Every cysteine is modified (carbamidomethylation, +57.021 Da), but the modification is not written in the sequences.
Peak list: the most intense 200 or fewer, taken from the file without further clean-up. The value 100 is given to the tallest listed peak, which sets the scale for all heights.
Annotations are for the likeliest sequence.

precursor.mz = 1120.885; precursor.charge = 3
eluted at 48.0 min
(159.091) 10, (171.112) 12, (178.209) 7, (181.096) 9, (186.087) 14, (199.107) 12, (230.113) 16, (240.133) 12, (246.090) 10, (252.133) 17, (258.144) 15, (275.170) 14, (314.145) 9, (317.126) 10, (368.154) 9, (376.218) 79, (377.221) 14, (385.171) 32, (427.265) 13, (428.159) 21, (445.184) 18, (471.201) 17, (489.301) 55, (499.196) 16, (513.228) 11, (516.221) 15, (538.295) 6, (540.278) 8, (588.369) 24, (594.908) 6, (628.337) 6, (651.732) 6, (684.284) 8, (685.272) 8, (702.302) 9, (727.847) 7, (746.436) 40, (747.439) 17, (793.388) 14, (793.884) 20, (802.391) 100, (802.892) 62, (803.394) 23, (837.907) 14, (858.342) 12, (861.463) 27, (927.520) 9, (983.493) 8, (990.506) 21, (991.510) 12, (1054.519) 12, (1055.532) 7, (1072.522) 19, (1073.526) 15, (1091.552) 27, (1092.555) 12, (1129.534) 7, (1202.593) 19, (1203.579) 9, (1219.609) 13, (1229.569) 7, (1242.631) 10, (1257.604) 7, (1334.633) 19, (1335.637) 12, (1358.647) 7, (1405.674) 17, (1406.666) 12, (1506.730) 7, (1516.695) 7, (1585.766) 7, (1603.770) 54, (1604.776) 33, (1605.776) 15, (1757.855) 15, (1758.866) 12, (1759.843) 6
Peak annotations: 275.170 (y2 +QK) | 376.218 (y3 +T) | 489.301 (y4 +I) | 588.369 (y5 +V) | 746.436 (y7 +GT) | 861.463 (y8 +D) | 990.506 (y9 +E) | 1091.552 (y10 +T) | 1219.609 (y11 +Q) | 1334.633 (y12 +D) | 1405.674 (y13 +A) | 1506.730 (y14 +T) | 1603.770 (y15 +P) | 802.391 (y15^2) | 837.907 (y16^2 +A) | 445.184 (b5) | 516.221 (b6 +A) | 702.302 (b7 +W) | 1072.522 (b10 +EKL) | 1129.534 (b11 +G) | 1257.604 (b13 +GA) | 1358.647 (b14 +T) | 1757.855 (b19) | 258.144 (y2-NH3) | 1202.593 (y11-NH3) | 1585.766 (y15-H2O) | 793.388 (y15-H2O^2) | 793.884 (y15-NH3^2) | 428.159 (b5-NH3) | 499.196 (b6-NH3) | 684.284 (b7-H2O) | 685.272 (b7-NH3) | 171.112 (internal-LG) | 181.096 (internal-PT-H2O) | 186.087 (internal-NA) | 199.107 (internal-PT) | 230.113 (internal-QT) | 246.090 (internal-MN) | 317.126 (internal-AMN) | 385.171 (internal-PTAD) | 513.228 (internal-PTADQ) | 159.091 (immonium W) | 377.221 (y3 M+1) | 747.439 (y7 M+1) | 802.892 (y15^2 M+1) | 803.394 (y15^2 M+2) | 991.510 (y9 M+1) | 1073.526 (b10 M+1) | 1092.555 (y10 M+1) | 1335.637 (y12 M+1) | 1406.666 (y13 M+1) | 1604.776 (y15 M+1) | 1605.776 (y15 M+2) | 1758.866 (b19 M+1)
Proposed peptide: GAMNAAWEKLGGATGTLGAPTADQTEDGTVITQK
Confidence: high
Modifications: none | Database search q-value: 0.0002 | Observed mass: 3359.633 Da | Residues the ladder does not order: G1-A5, E8-L10, G12-A13, G15-G18, G28-T29, Q33-K34

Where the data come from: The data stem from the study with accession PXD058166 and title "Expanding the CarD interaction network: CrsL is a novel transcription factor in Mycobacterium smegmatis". Source organism: Mycolicibacterium smegmatis. FLAG pull-downs were used to find interaction partners of the essential transcription factor CarD and of ApeB in Mycobacterium smegmatis. Eluates from CarD-FLAG, ApeB-FLAG and untagged wild-type strains were analysed at exponential and stationary growth phase, one run each. Sample conditions: material: cells; genotype: wild type (untagged); time: stationary phase (24 h); medium: Middlebrook 7H9 with 0.2% glycerol and 0.05% Tween 80; extract: anti-FLAG immunoprecipitation eluate. Proteins were cut into peptides with trypsin. Fragmentation: HCD; instrument: Orbitrap Fusion Lumos.